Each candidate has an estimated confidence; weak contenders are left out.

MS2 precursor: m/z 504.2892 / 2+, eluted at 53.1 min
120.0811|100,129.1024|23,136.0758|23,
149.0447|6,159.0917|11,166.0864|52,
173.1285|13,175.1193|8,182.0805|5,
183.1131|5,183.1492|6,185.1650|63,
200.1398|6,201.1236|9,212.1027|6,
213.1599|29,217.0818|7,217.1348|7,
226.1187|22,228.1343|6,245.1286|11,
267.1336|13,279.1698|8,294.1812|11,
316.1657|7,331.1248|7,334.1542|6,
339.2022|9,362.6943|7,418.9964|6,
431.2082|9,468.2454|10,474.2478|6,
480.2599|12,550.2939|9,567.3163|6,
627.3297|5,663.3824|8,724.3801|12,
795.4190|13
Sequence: IVAPFWFK - 0.99
Chemical formula: C54H74N10O9
Calculated monoisotopic mass: 1006.5640 Da
Bond coverage: 5 of 7
Source protein: Enoyl-CoA delta isomerase 1, mitochondrial (Eci1, P42125)
Protein positions: 170-177
Measured neutral mass: 1006.564 Da
Order not fixed by the main ion series: I1-V2, F7-K8
Peak assignments:
| m/z | ion |
|---|---|
| 120.0811 | F immonium |
| 129.1024 | y1-H2O |
| 159.0917 | W immonium |
| 185.1650 | a2 |
| 213.1599 | b2 |
| 217.1348 | int. PF-CO |
| 245.1286 | int. PF |
| 294.1812 | y2 |
| 316.1657 | int. APF |
| 334.1542 | int. FW |
| 362.6943 | y5++ |
| 431.2082 | int. PFW |
| 480.2599 | y3 |
| 627.3297 | y4 |
| 724.3801 | y5 |
| 795.4190 | y6 |

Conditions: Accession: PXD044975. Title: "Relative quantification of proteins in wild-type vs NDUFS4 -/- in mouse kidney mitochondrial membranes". Organism(s): Mus musculus. The sample: material: kidney mitochondrial membranes; genotype: Ndufs4 knockout (-/-); health: Leigh syndrome model; time: age 4-5 weeks. Cleavage enzyme: trypsin. Fragmentation: HCD; instrument: Q Exactive HF.